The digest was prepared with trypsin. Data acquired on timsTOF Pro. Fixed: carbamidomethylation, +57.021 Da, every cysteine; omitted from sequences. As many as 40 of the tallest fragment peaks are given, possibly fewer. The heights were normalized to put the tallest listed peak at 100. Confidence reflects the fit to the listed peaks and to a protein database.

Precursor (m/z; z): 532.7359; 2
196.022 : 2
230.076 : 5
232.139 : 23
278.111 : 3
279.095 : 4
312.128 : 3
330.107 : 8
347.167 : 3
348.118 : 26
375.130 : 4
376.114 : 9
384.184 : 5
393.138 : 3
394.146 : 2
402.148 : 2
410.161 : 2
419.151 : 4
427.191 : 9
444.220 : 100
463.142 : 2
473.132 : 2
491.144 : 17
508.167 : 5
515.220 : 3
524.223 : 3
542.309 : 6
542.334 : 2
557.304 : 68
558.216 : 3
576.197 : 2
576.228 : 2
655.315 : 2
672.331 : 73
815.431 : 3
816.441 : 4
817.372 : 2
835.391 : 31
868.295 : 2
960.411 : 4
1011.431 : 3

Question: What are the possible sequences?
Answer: DNYDLPDGR, near certain

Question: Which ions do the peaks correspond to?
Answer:
230.076  b2
232.139  y2
278.111  int(NY)
279.095  int(YD)
347.167  y3
375.130  b3-H2O
376.114  b3-NH3
393.138  b3
427.191  y4-NH3
444.220  y4
491.144  b4-NH3
508.167  b4
524.223  prec-NH3 2+
557.304  y5
672.331  y6
835.391  y7